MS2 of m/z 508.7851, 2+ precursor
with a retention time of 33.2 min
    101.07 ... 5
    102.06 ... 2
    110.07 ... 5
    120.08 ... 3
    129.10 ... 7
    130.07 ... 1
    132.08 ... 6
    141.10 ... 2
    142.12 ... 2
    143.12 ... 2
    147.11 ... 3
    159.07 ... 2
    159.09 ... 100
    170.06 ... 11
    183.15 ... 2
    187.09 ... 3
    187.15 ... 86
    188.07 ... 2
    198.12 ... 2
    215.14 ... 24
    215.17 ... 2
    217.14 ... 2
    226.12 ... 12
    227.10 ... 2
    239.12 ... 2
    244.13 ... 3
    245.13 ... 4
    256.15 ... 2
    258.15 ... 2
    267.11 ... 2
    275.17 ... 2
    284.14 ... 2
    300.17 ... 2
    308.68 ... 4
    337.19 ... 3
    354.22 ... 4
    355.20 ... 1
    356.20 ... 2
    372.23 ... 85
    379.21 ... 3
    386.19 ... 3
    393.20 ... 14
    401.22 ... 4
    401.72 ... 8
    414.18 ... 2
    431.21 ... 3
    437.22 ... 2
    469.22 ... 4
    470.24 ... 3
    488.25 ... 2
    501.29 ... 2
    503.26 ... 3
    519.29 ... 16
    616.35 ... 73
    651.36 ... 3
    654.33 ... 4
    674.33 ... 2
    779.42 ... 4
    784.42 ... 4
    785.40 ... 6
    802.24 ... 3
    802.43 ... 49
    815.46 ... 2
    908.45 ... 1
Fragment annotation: 147.11 y(1) +K; 275.17 y(2) +Q; 372.23 y(3) +P; 519.29 y(4) +F; 616.35 y(5) +P; 308.68 y(5)^2+; 802.43 y(6) +W; 401.72 y(6)^2+; 215.14 b(2) +TL; 401.22 b(3) +W; 129.10 y(1)-H2O; 258.15 y(2)-NH3; 354.22 y(3)-H2O; 355.20 y(3)-NH3; 501.29 y(4)-H2O; 785.40 y(6)-NH3; 393.20 y(6)-NH3^2+; 187.15 a(2); 198.12 internal PQ-CO; 217.14 internal PF-CO; 226.12 internal PQ; 245.13 internal PF; 256.15 internal WP-CO; 284.14 internal WP; 300.17 internal LW; 431.21 internal WPF; 470.24 internal PFPQ; 101.07 immonium Q; 120.08 immonium F; 159.09 immonium W
ID: TLWPFPQK (firm)
Theoretical neutral mass: 1015.5491 Da | Share of listed intensity explained: 85% | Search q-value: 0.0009 | Protein match: 2-oxoglutarate ferredoxin oxidoreductase subunit alpha (SAMN02745219_02230, A0A1M6I7F4) | Residues: 281-288 | Neutral mass: 1015.556 Da | Termini: one end was not made by the enzyme | Stretches of unproven order: T1-L2

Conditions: The analysed material came from Desulfofundulus sp. TPOSR. The sample: strain: TPOSR (DSM 110707); genome: GCF_011393055.1; material: cells; treatment: methanol (20 mM) as electron donor; time: mid-exponential phase. The proteins had been digested by trypsin. Fragmentation was carried out by HCD, with Orbitrap Exploris 480 as the instrument.